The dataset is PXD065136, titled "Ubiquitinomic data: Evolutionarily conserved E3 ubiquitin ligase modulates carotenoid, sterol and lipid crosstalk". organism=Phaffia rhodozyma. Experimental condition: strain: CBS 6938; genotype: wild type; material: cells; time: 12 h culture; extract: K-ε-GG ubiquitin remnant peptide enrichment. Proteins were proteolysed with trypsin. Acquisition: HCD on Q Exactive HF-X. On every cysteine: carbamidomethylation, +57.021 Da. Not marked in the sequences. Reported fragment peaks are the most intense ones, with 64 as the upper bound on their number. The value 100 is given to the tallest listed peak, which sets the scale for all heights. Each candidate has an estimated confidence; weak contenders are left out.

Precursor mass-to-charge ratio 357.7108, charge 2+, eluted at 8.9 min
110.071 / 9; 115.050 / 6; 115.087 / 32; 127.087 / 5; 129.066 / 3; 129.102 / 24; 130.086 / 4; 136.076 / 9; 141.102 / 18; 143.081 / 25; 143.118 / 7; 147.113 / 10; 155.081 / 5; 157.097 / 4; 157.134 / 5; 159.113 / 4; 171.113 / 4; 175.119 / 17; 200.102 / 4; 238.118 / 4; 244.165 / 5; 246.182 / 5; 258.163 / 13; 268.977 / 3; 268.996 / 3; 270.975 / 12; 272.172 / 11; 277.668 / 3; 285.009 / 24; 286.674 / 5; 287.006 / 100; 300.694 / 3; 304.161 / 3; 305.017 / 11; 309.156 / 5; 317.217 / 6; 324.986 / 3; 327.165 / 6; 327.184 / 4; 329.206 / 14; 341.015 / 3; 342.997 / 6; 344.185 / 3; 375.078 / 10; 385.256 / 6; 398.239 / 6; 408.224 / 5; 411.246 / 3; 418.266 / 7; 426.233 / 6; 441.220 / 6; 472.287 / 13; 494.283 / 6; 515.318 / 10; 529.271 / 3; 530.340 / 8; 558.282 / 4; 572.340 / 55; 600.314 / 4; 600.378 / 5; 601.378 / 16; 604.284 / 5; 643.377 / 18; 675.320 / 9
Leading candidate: AAGPTAVK (prob. 99%)
Mods: none
Precursor error: -0.2 ppm
Explained intensity: 35%
Backbone bonds with an ion: 7 of 7
Source protein: Ribosomal protein (A0A0F7SLH7)
Position in protein: 89-96
Observed mass: 713.407 Da
Peak identities:
  115.087 a2
  129.102 y1-H2O
  130.086 y1-NH3
  143.081 b2
  147.113 y1
  200.102 b3
  246.182 y2
  258.163 y5²⁺
  277.668 y6-H2O²⁺
  286.674 y6²⁺
  317.217 y3
  327.165 int AGPT
  418.266 y4
  515.318 y5
  572.340 y6
  643.377 y7